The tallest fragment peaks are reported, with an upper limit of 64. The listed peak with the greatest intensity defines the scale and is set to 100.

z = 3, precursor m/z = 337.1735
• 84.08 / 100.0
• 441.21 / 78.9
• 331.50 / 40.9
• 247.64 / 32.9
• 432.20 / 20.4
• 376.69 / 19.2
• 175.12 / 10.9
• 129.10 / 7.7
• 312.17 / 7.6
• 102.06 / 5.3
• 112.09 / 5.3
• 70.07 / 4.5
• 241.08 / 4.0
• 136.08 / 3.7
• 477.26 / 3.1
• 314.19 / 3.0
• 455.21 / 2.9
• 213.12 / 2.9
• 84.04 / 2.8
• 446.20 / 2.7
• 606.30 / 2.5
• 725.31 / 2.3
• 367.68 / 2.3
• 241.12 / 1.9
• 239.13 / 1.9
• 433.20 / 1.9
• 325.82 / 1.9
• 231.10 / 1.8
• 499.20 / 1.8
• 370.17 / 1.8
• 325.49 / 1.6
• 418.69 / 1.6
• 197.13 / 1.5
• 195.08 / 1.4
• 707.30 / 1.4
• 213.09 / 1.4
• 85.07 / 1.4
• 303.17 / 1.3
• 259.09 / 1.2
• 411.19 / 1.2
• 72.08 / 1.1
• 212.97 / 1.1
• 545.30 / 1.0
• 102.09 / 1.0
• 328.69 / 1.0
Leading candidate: KEEEYRR
Confidence: 0.99
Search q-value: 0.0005 | Neutral mass: 1008.499 Da | Order taken from the database: Y5-R6
Marked peaks: 175.12 y(1); 247.64 y(3)^2+; 312.17 y(4)^2+; 376.69 y(5)^2+; 441.21 y(6)^2+; 314.19 y(2)-NH3; 477.26 y(3)-NH3; 239.13 y(3)-NH3^2+; 606.30 y(4)-NH3; 367.68 y(5)-H2O^2+; 432.20 y(6)-H2O^2+; 241.12 b(2)-NH3; 499.20 b(4)-NH3; 331.50 precursor-NH3^3+; 231.10 EE-CO internal; 241.08 EE-H2O internal; 259.09 EE internal; 84.04 imm. E-H2O; 84.08 imm. K-NH3; 102.06 imm. E; 112.09 imm. R-NH3; 136.08 imm. Y

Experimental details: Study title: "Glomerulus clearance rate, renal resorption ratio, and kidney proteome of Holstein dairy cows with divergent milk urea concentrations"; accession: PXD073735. Sample source (organism): Bos taurus. Digestion: trypsin. Note that the instrument was Q Exactive HF.